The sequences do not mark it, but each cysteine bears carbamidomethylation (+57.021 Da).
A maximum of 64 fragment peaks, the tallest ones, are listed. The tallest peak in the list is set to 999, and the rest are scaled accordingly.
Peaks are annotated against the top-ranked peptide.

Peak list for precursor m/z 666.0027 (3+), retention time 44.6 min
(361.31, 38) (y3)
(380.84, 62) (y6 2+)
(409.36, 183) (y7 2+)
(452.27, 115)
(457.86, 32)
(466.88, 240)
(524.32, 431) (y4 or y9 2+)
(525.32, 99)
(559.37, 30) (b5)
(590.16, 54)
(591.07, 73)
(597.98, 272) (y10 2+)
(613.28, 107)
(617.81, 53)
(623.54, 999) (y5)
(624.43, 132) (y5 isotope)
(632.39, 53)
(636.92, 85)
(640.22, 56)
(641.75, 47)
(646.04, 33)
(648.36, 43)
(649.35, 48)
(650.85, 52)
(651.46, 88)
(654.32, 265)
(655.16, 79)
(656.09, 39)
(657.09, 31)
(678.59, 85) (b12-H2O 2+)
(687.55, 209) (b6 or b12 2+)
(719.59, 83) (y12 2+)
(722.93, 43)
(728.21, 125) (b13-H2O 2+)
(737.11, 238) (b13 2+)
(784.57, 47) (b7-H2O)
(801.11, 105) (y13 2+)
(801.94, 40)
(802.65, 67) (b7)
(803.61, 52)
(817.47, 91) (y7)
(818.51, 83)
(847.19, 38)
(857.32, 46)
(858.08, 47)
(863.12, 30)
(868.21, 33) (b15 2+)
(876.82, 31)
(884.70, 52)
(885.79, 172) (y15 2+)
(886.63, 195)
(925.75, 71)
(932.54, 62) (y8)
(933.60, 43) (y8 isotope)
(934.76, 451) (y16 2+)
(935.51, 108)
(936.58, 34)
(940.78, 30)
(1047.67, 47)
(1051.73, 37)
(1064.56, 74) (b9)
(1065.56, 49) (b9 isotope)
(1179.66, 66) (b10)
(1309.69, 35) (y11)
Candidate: KPGLYKDFDDGHVYVSR
Assignment confidence: almost certain
Lower-ranked matches: none
Formula: C91H134N24O27
Precursor error: +0.6 ppm
Share of listed intensity explained: 61%
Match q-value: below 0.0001
Residues the ladder does not order: G3-L4, F8-D9, S16-R17

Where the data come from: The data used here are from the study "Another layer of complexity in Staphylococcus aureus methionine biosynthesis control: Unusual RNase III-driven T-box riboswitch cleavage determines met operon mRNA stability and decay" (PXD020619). Derived from Staphylococcus aureus subsp. aureus str. Newman. Experimental condition: strain: Newman; material: cells; medium: chemically defined medium without methionine; treatment: methionine addition after methionine deprivation; dose: 10 mM methionine; time: 240 min after methionine addition; method: Orbitrap Elite, label-free. The peptides come from proteins digested with trypsin. Fragmentation mode: CID. Fragment m/z values are accurate only to about 0.5.